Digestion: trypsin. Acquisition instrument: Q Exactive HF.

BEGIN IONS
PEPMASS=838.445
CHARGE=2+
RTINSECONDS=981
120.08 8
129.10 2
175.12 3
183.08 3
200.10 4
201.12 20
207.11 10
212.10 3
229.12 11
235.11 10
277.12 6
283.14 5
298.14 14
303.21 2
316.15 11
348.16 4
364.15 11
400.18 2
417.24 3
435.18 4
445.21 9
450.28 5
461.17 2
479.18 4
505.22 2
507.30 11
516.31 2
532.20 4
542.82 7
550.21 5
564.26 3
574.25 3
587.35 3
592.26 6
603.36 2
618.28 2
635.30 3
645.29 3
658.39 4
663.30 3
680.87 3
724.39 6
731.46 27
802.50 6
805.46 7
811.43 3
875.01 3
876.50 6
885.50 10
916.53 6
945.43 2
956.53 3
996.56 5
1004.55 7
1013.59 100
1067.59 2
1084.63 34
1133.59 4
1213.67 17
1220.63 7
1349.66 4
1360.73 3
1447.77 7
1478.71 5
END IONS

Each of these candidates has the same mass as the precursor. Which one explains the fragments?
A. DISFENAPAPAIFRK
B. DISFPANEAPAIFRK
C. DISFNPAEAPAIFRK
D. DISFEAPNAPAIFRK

Candidate D: DISFEAPNAPAIFRK.

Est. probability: 99%
Peak identities: 120.08 is imm. F, 129.10 is y1-H2O, 201.12 is a2, 207.11 is SF-CO internal, 212.10 is PN internal, 229.12 is b2, 235.11 is SF internal, 277.12 is FE internal, 283.14 is APN internal, 298.14 is b3-H2O, 303.21 is y2, 316.15 is b3, 348.16 is FEA internal, 364.15 is SFE internal, 445.21 is b4-H2O, 450.28 is y3, 507.30 is y9++, 542.82 is y10++, 564.26 is a5, 574.25 is b5-H2O, 592.26 is b5, 635.30 is a6, 645.29 is b6-H2O, 663.30 is b6, 680.87 is y12++, 724.39 is y13++, 731.46 is y6, 802.50 is y7, 916.53 is y8, 945.43 is b9, 996.56 is y9-NH3, 1013.59 is y9, 1067.59 is y10-NH3, 1084.63 is y10, 1213.67 is y11, 1360.73 is y12, 1447.77 is y13